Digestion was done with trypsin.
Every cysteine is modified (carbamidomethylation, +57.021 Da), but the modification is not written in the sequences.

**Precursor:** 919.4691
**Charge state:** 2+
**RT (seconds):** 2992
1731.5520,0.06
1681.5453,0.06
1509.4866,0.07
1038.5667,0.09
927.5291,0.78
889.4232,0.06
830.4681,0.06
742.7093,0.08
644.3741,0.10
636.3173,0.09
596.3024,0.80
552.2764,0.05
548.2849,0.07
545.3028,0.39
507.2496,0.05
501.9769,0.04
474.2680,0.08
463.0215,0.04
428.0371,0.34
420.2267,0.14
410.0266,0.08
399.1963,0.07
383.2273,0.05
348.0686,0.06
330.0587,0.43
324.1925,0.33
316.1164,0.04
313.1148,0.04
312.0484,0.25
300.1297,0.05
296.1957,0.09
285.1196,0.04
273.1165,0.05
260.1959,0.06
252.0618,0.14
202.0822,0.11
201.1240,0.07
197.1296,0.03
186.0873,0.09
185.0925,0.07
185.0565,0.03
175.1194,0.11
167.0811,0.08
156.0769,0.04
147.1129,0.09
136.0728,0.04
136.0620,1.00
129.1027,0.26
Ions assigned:
147.1129 y1 +K
474.2680 y4 +NNV
545.3028 y5 +A
644.3741 y6 +V
830.4681 y8 +SV
927.5291 y9 +P
324.1925 b3 +[Gln->pyro-Glu]-QIV
596.3024 b6 +SNA
129.1027 y1-H2O
1038.5667 y10-H2O
197.1296 a2
296.1957 a3
300.1297 int ANN
316.1164 int GEE
383.2273 int PSVV
399.1963 int VANN
Putative peptide: [Gln->pyro-Glu]-QIVSNAGEEPSVVANNVK - 0.90
Modified residues: cyclisation to pyroglutamate on the N-terminus; Elemental formula: C78H128N22O29; Theoretical neutral mass: 1836.9218 Da; Precursor error: +1.0 ppm; Cleavages seen: 8 of 17; Measured neutral mass: 1836.924 Da; Order not fixed by the main ion series: Q1-V3, S4-A6, G7-E9, S11-V12, N15-V17